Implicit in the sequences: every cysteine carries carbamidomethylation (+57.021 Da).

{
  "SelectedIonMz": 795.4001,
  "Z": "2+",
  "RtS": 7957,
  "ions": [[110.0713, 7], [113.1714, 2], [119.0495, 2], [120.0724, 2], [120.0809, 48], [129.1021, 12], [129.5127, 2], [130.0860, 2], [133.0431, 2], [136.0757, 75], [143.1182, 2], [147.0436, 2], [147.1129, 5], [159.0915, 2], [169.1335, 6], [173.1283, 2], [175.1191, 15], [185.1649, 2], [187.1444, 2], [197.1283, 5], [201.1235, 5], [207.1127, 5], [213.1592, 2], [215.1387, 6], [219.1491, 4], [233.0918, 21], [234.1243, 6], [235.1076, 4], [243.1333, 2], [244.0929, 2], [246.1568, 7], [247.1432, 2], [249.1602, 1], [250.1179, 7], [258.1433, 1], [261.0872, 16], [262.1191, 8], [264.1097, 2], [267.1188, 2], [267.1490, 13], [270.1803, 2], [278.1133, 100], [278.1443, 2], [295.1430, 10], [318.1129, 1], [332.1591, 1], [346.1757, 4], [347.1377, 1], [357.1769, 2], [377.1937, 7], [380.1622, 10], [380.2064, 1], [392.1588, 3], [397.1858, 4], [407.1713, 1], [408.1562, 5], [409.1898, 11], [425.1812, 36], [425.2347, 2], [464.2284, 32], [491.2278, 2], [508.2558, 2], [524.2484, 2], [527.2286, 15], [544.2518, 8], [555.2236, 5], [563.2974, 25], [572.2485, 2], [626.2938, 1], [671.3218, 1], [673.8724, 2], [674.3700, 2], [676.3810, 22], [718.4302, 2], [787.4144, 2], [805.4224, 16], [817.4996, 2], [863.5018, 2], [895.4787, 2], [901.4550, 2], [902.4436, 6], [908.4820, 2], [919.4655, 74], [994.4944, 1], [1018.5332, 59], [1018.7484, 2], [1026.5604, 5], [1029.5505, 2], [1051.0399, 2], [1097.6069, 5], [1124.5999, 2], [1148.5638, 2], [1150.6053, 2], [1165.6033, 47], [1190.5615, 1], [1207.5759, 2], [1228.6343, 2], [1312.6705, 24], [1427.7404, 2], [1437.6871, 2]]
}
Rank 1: YNFFVNELVSMAR
Est. probability: 0.90
Modified residues: none
Elemental formula: C73H108N18O20S
Calculated mass: 1588.7708 Da
Precursor error: +9.3 ppm
Bonds covered: 11 of 12
From protein: Methyltransferase domain-containing protein (NEMVEDRAFT_v1g248028, A7SY09)
Position in protein: 50-62
Species: Nematostella vectensis
Assigned peaks:
ion	m/z
immonium F	120.0809
immonium Y	136.0757
y1	175.1191
int. LV-CO	185.1649
int. LV	213.1592
int. EL-CO	215.1387
int. FV-CO	219.1491
int. NF-CO	234.1243
int. EL	243.1333
int. NE	244.0929
y2	246.1568
int. FV	247.1432
a2	250.1179
b2-NH3	261.0872
int. NF	262.1191
int. FF-CO	267.1490
b2	278.1133
int. FF	295.1430
int. NEL	357.1769
y3	377.1937
a3	397.1858
b3-H2O	407.1713
b3-NH3	408.1562
int. NFF	409.1898
b3	425.1812
y4	464.2284
int. NFFV	508.2558
a4	544.2518
b4-NH3	555.2236
y5	563.2974
b4	572.2485
b5	671.3218
y6	676.3810
y7-H2O	787.4144
y7	805.4224
y8-H2O	901.4550
y8-NH3	902.4436
y8	919.4655
y9	1018.5332
y10	1165.6033
y11	1312.6705

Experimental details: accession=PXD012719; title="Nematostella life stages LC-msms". The sample analysed here came from Nematostella vectensis. Proteins were proteolysed with trypsin. Mass spectrometer: Q Exactive. Fragmentation method: HCD.